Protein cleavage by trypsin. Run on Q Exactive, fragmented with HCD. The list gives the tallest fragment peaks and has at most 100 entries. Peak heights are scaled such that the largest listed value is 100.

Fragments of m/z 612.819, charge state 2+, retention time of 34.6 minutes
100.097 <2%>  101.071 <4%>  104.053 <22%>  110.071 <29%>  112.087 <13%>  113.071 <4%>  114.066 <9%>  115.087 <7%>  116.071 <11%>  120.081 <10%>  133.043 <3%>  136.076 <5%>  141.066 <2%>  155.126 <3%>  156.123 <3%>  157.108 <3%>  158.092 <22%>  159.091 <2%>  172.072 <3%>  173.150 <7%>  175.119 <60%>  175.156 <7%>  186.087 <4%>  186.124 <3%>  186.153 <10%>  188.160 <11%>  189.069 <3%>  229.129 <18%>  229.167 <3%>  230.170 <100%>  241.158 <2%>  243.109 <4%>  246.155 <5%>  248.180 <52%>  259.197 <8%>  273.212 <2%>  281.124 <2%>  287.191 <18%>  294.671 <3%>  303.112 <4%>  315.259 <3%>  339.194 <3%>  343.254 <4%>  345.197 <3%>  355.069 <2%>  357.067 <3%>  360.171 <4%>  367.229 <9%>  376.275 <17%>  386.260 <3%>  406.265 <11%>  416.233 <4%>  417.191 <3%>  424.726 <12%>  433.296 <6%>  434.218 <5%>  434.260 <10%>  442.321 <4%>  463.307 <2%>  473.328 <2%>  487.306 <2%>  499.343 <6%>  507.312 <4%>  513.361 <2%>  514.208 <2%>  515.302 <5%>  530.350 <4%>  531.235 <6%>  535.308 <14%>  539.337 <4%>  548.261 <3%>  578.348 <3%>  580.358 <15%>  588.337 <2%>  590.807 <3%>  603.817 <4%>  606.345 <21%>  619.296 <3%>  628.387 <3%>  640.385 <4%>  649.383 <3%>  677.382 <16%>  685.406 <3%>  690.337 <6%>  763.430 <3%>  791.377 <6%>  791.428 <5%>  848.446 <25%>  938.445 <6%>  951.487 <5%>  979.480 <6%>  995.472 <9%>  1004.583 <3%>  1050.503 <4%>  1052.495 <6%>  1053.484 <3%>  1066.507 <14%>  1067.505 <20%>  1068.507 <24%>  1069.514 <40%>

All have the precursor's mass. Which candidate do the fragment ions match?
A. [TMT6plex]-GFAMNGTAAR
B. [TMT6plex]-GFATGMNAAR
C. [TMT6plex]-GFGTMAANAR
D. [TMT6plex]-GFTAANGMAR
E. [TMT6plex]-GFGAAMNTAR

Best fit: D

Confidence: 99%
Assigned peaks:
y1	175.119
y2	246.155
y4	434.218
y5	548.261
y6	619.296
y7	690.337
y8	791.377
y9	938.445
b1	287.191
b2	434.260
b3	535.308
b4	606.345
b5	677.382
b6	791.428
b7	848.446
b8	979.480
y1-H2O	157.108
y1-NH3	158.092
y2-NH3	229.129
y3-NH3	360.171
y4-NH3	417.191
y5-NH3	531.235
b4-H2O	588.337
a1	259.197
a2	406.265
a3	507.312
a4	578.348
a5	649.383
a6	763.430
a8	951.487
prec-H2O^2	603.817
int(ANG)	243.109
int(NGM)	303.112
imm. M	104.053
imm. R-NH3	112.087
imm. F	120.081
tag ion	230.170